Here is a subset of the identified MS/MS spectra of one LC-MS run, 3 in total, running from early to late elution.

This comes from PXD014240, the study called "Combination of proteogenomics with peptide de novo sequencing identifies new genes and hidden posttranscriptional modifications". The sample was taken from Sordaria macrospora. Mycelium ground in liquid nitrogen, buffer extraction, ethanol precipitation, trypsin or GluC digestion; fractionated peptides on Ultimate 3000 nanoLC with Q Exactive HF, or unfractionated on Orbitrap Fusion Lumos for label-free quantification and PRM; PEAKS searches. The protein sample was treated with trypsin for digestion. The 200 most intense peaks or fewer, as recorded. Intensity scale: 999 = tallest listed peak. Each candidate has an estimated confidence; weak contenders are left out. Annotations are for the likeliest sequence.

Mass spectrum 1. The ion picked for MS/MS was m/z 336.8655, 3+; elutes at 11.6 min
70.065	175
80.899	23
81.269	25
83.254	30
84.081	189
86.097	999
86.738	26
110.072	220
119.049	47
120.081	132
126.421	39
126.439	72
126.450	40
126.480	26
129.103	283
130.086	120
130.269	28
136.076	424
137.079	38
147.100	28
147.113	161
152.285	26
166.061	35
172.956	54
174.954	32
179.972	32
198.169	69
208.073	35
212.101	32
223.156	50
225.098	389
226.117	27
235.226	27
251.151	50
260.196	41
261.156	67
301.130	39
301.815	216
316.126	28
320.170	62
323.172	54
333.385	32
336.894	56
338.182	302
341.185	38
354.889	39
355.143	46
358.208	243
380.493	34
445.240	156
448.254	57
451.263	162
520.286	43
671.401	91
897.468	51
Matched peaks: 70.065 [imm P], 84.081 [imm K-17], 86.097 [imm L/I], 110.072 [imm H], 129.103 [y1-18], 130.086 [y1-17], 147.113 [y1], 212.101 [internal-PN], 223.156 [internal-HI-28], 225.098 [internal-SH], 251.151 [internal-HI], 261.156 [y2], 320.170 [b3-18], 338.182 [internal-SHI], 341.185 [y3-17], 358.208 [y3], 445.240 [y4], 448.254 [y8^2+], 451.263 [b4], 671.401 [y6]
Top candidate: LSHILSPNK (high)
Mods: none | Protein's organism: Sordaria macrospora

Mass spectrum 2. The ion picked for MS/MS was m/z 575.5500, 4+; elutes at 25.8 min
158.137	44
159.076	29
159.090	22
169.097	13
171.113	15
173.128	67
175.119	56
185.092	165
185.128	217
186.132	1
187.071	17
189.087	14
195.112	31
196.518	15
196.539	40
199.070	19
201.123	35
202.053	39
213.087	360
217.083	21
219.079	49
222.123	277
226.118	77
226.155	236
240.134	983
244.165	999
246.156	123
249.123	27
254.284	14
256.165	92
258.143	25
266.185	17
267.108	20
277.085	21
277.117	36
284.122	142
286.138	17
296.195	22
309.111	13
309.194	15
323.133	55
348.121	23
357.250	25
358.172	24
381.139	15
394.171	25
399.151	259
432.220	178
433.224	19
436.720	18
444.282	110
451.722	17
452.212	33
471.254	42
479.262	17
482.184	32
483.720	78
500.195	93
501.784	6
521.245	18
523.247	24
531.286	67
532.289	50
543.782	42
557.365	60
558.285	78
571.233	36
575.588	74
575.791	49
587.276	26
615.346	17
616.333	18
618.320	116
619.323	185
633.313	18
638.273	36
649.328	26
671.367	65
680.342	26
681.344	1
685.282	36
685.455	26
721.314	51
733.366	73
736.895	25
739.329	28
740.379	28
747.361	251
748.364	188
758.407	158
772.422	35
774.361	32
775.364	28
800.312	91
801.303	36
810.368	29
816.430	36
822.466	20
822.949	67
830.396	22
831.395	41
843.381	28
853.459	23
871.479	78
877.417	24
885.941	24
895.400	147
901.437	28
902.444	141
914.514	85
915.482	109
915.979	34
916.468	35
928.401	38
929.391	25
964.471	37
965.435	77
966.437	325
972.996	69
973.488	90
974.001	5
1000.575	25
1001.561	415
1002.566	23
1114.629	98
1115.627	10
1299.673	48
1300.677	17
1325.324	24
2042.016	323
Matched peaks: 169.097 [b3-18^2+], 226.155 [y2-18], 240.134 [b2-18], 244.165 [y2], 258.143 [b2], 284.122 [internal-PDA], 357.250 [y3], 358.172 [internal-NDK], 399.151 [internal-PDAD], 444.282 [y4], 452.212 [b4-18], 471.254 [internal-NDKI], 500.195 [internal-PDADT], 523.247 [b5-18], 557.365 [y5], 571.233 [internal-PDADTA], 638.273 [b6-18], 685.455 [y6], 739.329 [b7-18], 810.368 [b8-18], 822.466 [y16^2+], 914.514 [y9], 915.482 [y18^2+], 915.979 [y18^2+ iso1], 964.471 [y19-17^2+], 972.996 [y19^2+], 1001.561 [y10], 1002.566 [y10 iso1], 1114.629 [y11], 1115.627 [y11 iso1], 2042.016 [y20]
Top candidate: EKPDADTANDKISGGDKISIPK (high)
Mods: none | Protein's organism: Sordaria macrospora

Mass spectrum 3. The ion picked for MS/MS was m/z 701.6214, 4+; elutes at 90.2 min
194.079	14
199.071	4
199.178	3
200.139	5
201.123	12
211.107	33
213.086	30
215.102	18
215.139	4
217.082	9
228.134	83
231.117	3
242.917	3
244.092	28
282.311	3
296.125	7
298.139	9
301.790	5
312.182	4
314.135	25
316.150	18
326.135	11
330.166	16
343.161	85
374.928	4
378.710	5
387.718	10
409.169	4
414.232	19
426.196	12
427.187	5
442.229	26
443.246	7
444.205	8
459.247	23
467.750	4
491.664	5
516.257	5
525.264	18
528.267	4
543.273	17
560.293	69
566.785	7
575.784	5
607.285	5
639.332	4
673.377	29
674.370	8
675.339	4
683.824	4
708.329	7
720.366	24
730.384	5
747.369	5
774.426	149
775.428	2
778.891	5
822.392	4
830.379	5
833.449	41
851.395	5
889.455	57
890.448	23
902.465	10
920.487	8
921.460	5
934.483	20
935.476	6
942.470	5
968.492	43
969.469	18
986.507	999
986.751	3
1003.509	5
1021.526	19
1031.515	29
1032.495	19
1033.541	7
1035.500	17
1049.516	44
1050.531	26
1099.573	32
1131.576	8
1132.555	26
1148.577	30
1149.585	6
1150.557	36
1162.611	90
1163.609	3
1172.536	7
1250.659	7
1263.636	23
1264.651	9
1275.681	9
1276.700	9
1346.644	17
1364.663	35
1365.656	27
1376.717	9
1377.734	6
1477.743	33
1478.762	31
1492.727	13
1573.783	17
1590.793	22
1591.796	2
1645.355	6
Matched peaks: 199.071 [internal-SE-18], 200.139 [a2], 201.123 [internal-VT], 211.107 [b2-17], 213.086 [internal-PD], 215.102 [internal-DV], 215.139 [internal-TL], 217.082 [internal-SE], 228.134 [b2], 244.092 [internal-QD], 296.125 [internal-PDT-18], 298.139 [internal-DVT-18], 312.182 [y2], 314.135 [internal-PDT], 316.150 [internal-DVT], 326.135 [b3-17], 330.166 [internal-LSE], 343.161 [b3], 378.710 [y6-18^2+], 387.718 [y6^2+], 414.232 [a4], 442.229 [b4], 443.246 [internal-LLSE], 444.205 [internal-QDVT], 459.247 [y3], 525.264 [b5-18], 528.267 [internal-PDTLT], 543.273 [b5], 560.293 [y4], 607.285 [internal-PETAHA], 673.377 [y5], 675.339 [internal-PDTLTF], 774.426 [y6], 775.428 [y6 iso1], 889.455 [y7], 968.492 [y8-18], 969.469 [y8-17], 986.507 [y8], 1573.783 [b15-18]
Top candidate: VQDVTPETAHALLSELIPDTLTFHR (fairly high)
Mods: none | Protein's organism: Sordaria macrospora